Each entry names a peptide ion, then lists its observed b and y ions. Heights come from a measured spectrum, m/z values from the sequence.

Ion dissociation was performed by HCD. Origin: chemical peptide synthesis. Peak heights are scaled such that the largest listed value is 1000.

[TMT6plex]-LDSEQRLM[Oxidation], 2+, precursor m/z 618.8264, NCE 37
(894.399, 100) "y7"
(802.414, 400) "b5"
(779.372, 230) "y6"
(674.356, 1000) "b4"
(563.297, 180) "y4"
(545.313, 960) "b3"
(536.303, 170) "b7^2"
(479.761, 990) "b6^2"
(458.281, 810) "b2"
(343.254, 220) "b1"
(279.137, 80) "y2"
(166.053, 290) "y1"

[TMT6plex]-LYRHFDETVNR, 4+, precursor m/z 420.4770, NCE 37
(733.348, 30) "y6"
(662.419, 250) "b3"
(618.321, 60) "y5"
(595.811, 140) "b7^2"
(531.290, 1000) "b6^2"
(506.318, 90) "b2"
(489.278, 260) "y4"
(473.777, 120) "b5^2"
(400.242, 320) "b4^2"
(388.230, 460) "y3"
(354.529, 220) "b6^3"
(343.254, 110) "b1"
(331.713, 310) "b3^2"
(289.162, 500) "y2"
(267.164, 30) "b4^3"
(175.119, 500) "y1"

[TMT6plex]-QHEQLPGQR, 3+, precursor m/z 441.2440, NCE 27
(865.473, 40) "b5"
(827.437, 30) "y7"
(752.389, 60) "b4"
(698.394, 110) "y6"
(624.330, 100) "b3"
(570.336, 150) "y5"
(495.288, 190) "b2"
(457.252, 860) "y4"
(433.240, 280) "b5^2"
(376.698, 1000) "b4^2"
(360.199, 40) "y3"
(358.229, 50) "b1"
(312.669, 190) "b3^2"
(285.672, 20) "y5^2"
(248.147, 80) "b2^2"
(229.130, 190) "y4^2"
(175.119, 30) "y1"